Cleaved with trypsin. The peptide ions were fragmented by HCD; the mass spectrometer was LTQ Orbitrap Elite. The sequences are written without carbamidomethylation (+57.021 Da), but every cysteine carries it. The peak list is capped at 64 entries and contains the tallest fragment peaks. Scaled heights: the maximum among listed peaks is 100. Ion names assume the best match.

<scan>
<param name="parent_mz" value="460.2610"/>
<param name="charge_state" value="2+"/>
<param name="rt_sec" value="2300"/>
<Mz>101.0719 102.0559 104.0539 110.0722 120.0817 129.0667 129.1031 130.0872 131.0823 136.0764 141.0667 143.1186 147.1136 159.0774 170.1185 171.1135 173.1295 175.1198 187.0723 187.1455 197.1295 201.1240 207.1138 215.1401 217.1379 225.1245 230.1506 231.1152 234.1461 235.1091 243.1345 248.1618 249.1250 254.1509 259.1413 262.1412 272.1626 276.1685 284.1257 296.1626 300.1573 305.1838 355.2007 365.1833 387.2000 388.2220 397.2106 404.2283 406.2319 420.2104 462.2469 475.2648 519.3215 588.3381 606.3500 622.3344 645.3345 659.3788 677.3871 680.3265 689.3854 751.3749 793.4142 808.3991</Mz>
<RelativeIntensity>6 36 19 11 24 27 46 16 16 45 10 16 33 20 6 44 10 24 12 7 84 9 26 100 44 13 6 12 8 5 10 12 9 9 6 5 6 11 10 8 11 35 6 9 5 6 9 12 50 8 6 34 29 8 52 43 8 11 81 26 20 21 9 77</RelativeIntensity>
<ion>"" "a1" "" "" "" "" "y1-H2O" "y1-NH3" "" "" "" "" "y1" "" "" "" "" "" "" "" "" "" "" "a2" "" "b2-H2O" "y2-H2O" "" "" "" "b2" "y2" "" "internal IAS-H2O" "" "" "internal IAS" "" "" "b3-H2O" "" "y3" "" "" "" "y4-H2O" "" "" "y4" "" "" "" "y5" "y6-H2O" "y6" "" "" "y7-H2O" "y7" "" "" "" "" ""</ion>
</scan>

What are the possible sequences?
EIASLTGTK
How sure: 0.99
Runners-up: none

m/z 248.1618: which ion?
Ion: y2. m/z: 248.1618. Corresponds to the last 2 residues (TK), charge 1+.

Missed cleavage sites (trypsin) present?
No missed sites.